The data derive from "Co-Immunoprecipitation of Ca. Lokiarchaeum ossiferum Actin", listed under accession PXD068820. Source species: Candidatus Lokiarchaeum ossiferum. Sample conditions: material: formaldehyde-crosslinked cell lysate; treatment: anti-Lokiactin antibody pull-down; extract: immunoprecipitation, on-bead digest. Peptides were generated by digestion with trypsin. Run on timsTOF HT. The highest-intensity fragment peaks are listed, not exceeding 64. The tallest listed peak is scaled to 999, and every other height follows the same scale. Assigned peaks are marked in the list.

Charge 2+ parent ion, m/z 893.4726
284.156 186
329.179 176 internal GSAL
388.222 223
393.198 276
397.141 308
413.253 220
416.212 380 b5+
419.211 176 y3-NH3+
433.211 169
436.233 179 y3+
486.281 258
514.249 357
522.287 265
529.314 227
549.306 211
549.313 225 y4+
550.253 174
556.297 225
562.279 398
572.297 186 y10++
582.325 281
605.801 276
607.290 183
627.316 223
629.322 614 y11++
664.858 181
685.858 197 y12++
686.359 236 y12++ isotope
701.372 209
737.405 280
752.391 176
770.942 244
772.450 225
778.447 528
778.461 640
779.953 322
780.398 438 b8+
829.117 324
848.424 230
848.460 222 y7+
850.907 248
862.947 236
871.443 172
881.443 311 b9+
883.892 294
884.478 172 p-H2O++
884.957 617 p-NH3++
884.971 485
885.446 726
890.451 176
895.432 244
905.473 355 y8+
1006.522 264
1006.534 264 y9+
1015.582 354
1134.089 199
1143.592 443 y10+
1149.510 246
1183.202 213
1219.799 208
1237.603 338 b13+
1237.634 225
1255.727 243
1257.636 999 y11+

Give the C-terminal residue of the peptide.
Arginine, written R.

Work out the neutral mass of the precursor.
Evaluating 2 × (m/z − 1.00728) gives 1784.931 Da.

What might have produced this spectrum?
SGSALINHTGVAEIFNR (confident)

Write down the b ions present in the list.
b5, b8, b9 and b13.

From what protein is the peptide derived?
Tubulin-like protein CetZ (NEF87_000709, A0ABY6HLN9), residues 361 to 377.